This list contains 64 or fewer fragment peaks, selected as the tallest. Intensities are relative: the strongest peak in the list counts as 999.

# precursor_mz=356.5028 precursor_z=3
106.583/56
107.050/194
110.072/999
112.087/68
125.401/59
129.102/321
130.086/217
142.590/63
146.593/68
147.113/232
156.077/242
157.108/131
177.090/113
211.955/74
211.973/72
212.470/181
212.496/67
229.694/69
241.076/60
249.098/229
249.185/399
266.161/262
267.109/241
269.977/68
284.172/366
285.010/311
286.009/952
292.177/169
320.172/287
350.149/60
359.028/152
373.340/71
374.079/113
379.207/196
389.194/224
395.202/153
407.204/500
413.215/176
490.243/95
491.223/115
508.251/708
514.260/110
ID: RYSM(+15.99)TEHK
Est. probability: 99%
Mods: oxidation on M4
Monoisotopic mass: 1066.4866 Da
Error: -0.0 ppm
Explained intensity: 48%
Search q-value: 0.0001
Organism: Bacillus subtilis
Precursor neutral mass: 1066.487 Da
Fragment matches: 110.072 = Imm-H; 112.087 = Imm-R-NH3; 129.102 = y1-H2O; 130.086 = y1-NH3; 142.590 = y2^2+; 147.113 = y1; 266.161 = y2-H2O; 284.172 = y2; 292.177 = a2; 320.172 = b2; 379.207 = a3; 389.194 = b3-H2O; 395.202 = y3-H2O; 407.204 = b3; 413.215 = y3; 490.243 = b4-CH4SO; 514.260 = y4

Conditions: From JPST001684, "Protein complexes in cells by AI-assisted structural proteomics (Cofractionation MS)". Source species: Bacillus subtilis subsp. subtilis str. 168. Experimental condition: strain: 168. Protease used: trypsin. Mass spectrometer used: Q Exactive.